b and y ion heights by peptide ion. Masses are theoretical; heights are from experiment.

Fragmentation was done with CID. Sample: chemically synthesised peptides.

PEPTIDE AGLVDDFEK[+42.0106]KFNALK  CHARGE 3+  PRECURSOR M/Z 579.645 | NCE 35
- 242.150 / 90 <b3>
- 341.218 / 60 <b4>
- 445.277 / 30 <y4>
- 445.777 / 30 <y7^2+>
- 456.245 / 20 <b5>
- 510.298 / 10 <y8^2+>
- 571.272 / 20 <b6>
- 592.345 / 30 <y5>
- 641.346 / 70 <y10^2+>
- 698.859 / 789 <y11^2+>
- 739.370 / 40 <b13^2+>
- 748.393 / 999 <y12^2+>
- 795.912 / 20 <b14^2+>
- 804.935 / 280 <y13^2+>
- 833.446 / 240 <y14^2+>
- 890.546 / 40 <y7>

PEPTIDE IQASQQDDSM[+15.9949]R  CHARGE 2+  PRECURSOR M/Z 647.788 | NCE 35
- 242.150 / 280 <b2>
- 313.187 / 160 <b3>
- 322.154 / 20 <y2>
- 400.219 / 50 <b4>
- 409.186 / 200 <y3>
- 491.698 / 20 <y8^2+>
- 524.213 / 130 <y4>
- 527.217 / 90 <y9^2+>
- 528.278 / 90 <b5>
- 591.246 / 160 <y10^2+>
- 639.240 / 769 <y5>
- 656.336 / 40 <b6>
- 767.299 / 290 <y6>
- 771.363 / 80 <b7>
- 886.390 / 140 <b8>
- 895.357 / 150 <y7>
- 973.422 / 10 <b9>
- 982.389 / 420 <y8>
- 1053.427 / 999 <y9>
- 1120.458 / 30 <b10>

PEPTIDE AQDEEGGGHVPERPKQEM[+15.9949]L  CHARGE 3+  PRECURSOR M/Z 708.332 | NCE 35
- 315.130 / 30 <b3>
- 381.197 / 10 <y6^2+>
- 408.180 / 20 <y3>
- 444.173 / 20 <b4>
- 459.247 / 20 <y7^2+>
- 536.238 / 20 <y4>
- 572.295 / 270 <y9^2+>
- 573.215 / 30 <b5>
- 621.829 / 60 <y10^2+>
- 630.237 / 10 <b6>
- 664.333 / 30 <y5>
- 681.805 / 100 <b13^2+>
- 687.258 / 260 <b7>
- 690.359 / 140 <y11^2+>
- 718.869 / 10 <y12^2+>
- 744.279 / 90 <b8>
- 747.380 / 40 <y13^2+>
- 761.386 / 10 <y6>
- 775.891 / 390 <y14^2+>
- 794.379 / 20 <b15^2+>
- 840.412 / 250 <y15^2+>
- 858.408 / 10 <b16^2+>
- 881.338 / 30 <b9>
- 904.933 / 240 <y16^2+>
- 917.487 / 10 <y7>
- 922.930 / 30 <b17^2+>
- 962.447 / 999 <y17^2+>
- 980.407 / 90 <b10>
- 1143.583 / 70 <y9>
- 1242.651 / 20 <y10>

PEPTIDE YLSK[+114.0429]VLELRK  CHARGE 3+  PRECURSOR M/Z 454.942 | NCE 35
- 147.113 / 10 <y1>
- 277.155 / 270 <b2>
- 303.214 / 30 <y2>
- 364.187 / 20 <b3>
- 379.250 / 40 <y6^2+>
- 416.298 / 120 <y3>
- 530.805 / 10 <b8^2+>
- 543.835 / 999 <y8^2+>
- 600.377 / 949 <y9^2+>
- 606.325 / 20 <b4>
- 608.856 / 20 <b9^2+>
- 658.425 / 140 <y5>
- 705.393 / 40 <b5>
- 757.493 / 60 <y6>

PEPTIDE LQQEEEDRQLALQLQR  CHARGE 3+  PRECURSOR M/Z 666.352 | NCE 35
- 242.150 / 120 <b2>
- 303.178 / 40 <y2>
- 329.206 / 10 <y5^2+>
- 370.208 / 50 <b3>
- 416.262 / 80 <y3>
- 499.251 / 20 <b4>
- 514.736 / 30 <b8^2+>
- 544.320 / 170 <y4>
- 563.346 / 80 <y9^2+>
- 578.765 / 130 <b9^2+>
- 620.860 / 50 <y10^2+>
- 628.294 / 80 <b5>
- 635.307 / 250 <b10^2+>
- 657.404 / 300 <y5>
- 670.826 / 20 <b11^2+>
- 685.381 / 80 <y11^2+>
- 727.368 / 100 <b12^2+>
- 728.441 / 320 <y6>
- 749.902 / 110 <y12^2+>
- 757.336 / 10 <b6>
- 791.397 / 90 <b13^2+>
- 814.424 / 220 <y13^2+>
- 841.525 / 50 <y7>
- 847.939 / 100 <b14^2+>
- 872.363 / 20 <b7>
- 878.453 / 999 <y14^2+>
- 911.968 / 90 <b15^2+>
- 942.482 / 30 <y15^2+>
- 969.584 / 10 <y8>
- 1028.464 / 20 <b8>
- 1156.523 / 20 <b9>
- 1269.607 / 10 <b10>
- 1340.644 / 20 <b11>

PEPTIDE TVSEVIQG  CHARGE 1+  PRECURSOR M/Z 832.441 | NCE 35
- 317.182 / 79 <y3>
- 416.250 / 48 <y4>
- 417.198 / 95 <b4>
- 516.266 / 650 <b5>
- 545.293 / 48 <y5>
- 629.350 / 999 <b6>
- 632.325 / 222 <y6>
- 757.409 / 951 <b7>

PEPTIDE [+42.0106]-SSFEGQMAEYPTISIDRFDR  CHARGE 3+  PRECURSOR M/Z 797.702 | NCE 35
- 297.161 / 10 <y4^2+>
- 364.150 / 90 <b3>
- 454.733 / 30 <y7^2+>
- 493.193 / 130 <b4>
- 511.275 / 10 <y8^2+>
- 550.214 / 40 <b5>
- 561.799 / 20 <y9^2+>
- 593.315 / 40 <y4>
- 610.325 / 180 <y10^2+>
- 678.273 / 90 <b6>
- 691.857 / 180 <y11^2+>
- 756.378 / 290 <y12^2+>
- 791.897 / 40 <y13^2+>
- 809.313 / 130 <b7>
- 821.426 / 10 <y6>
- 857.417 / 450 <y14^2+>
- 880.351 / 50 <b8>
- 908.458 / 10 <y7>
- 921.446 / 140 <y15^2+>
- 949.957 / 999 <y16^2+>
- 977.946 / 20 <b17^2+>
- 1009.393 / 60 <b9>
- 1014.478 / 420 <y17^2+>
- 1088.012 / 50 <y18^2+>
- 1108.994 / 10 <b19^2+>
- 1122.590 / 20 <y9>
- 1172.456 / 20 <b10>

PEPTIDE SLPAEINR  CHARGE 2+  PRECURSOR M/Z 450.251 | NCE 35
- 201.123 / 50 <b2>
- 350.193 / 999 <y6^2+>
- 699.378 / 180 <y6>

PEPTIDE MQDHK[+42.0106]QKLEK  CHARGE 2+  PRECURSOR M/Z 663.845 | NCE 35
- 260.106 / 80 <b2>
- 276.155 / 120 <y2>
- 341.652 / 20 <b5^2+>
- 375.133 / 130 <b3>
- 389.239 / 180 <y3>
- 469.729 / 60 <b7^2+>
- 476.782 / 559 <y7^2+>
- 512.192 / 140 <b4>
- 517.334 / 320 <y4>
- 526.271 / 200 <b8^2+>
- 534.296 / 370 <y8^2+>
- 590.793 / 999 <b9^2+>
- 598.325 / 100 <y9^2+>
- 645.393 / 460 <y5>
- 682.298 / 210 <b5>
- 810.356 / 260 <b6>
- 815.499 / 220 <y6>
- 938.451 / 210 <b7>
- 952.557 / 430 <y7>
- 1051.535 / 240 <b8>
- 1067.584 / 290 <y8>
- 1180.578 / 270 <b9>
- 1195.643 / 10 <y9>

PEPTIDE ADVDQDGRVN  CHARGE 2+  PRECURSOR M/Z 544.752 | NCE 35
- 187.071 / 90 <b2>
- 232.129 / 130 <y2>
- 286.140 / 220 <b3>
- 344.672 / 80 <y6^2+>
- 388.230 / 210 <y3>
- 401.167 / 549 <b4>
- 402.186 / 120 <y7^2+>
- 429.191 / 120 <b8^2+>
- 445.252 / 140 <y4>
- 451.720 / 529 <y8^2+>
- 478.725 / 240 <b9^2+>
- 509.233 / 150 <y9^2+>
- 529.225 / 490 <b5>
- 560.279 / 999 <y5>
- 644.252 / 50 <b6>
- 688.337 / 410 <y6>
- 701.274 / 90 <b7>
- 803.364 / 529 <y7>
- 857.375 / 460 <b8>
- 902.433 / 110 <y8>
- 956.443 / 350 <b9>

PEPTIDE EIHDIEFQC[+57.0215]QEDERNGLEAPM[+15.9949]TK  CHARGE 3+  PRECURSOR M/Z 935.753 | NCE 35
- 380.193 / 55 <b3>
- 492.249 / 109 <y4>
- 495.220 / 73 <b4>
- 563.286 / 236 <y5>
- 566.793 / 109 <y10^2+>
- 608.304 / 91 <b5>
- 631.314 / 327 <y11^2+>
- 688.827 / 73 <y12^2+>
- 692.328 / 55 <y6>
- 737.346 / 73 <b6>
- 753.349 / 55 <y13^2+>
- 805.412 / 36 <y7>
- 817.378 / 55 <y14^2+>
- 862.434 / 36 <y8>
- 884.415 / 36 <b7>
- 897.393 / 236 <y15^2+>
- 961.423 / 145 <y16^2+>
- 976.477 / 36 <y9>
- 1000.924 / 55 <b16^2+>
- 1012.473 / 18 <b8>
- 1034.957 / 673 <y17^2+>
- 1057.466 / 73 <b17^2+>
- 1099.478 / 999 <y18^2+>
- 1121.987 / 145 <b18^2+>
- 1156.020 / 454 <y19^2+>
- 1157.506 / 309 <b19^2+>
- 1206.032 / 18 <b20^2+>
- 1213.534 / 618 <y20^2+>
- 1261.620 / 36 <y11>
- 1282.063 / 36 <y21^2+>
- 1544.632 / 18 <b12>

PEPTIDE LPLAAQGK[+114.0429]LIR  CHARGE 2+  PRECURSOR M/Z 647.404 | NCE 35
- 211.144 / 100 <b2>
- 288.203 / 100 <y2>
- 324.228 / 90 <b3>
- 395.265 / 140 <b4>
- 401.287 / 120 <y3>
- 414.756 / 20 <y6^2+>
- 447.264 / 20 <b8^2+>
- 450.275 / 30 <y7^2+>
- 466.302 / 110 <b5>
- 485.793 / 60 <y8^2+>
- 542.335 / 140 <y9^2+>
- 560.348 / 20 <b10^2+>
- 590.862 / 999 <y10^2+>
- 594.361 / 190 <b6>
- 643.425 / 10 <y4>
- 700.446 / 519 <y5>
- 828.505 / 450 <y6>
- 893.520 / 90 <b8>
- 899.542 / 519 <y7>
- 970.579 / 410 <y8>
- 1006.604 / 100 <b9>
- 1083.663 / 180 <y9>
- 1119.688 / 160 <b10>
- 1180.716 / 10 <y10>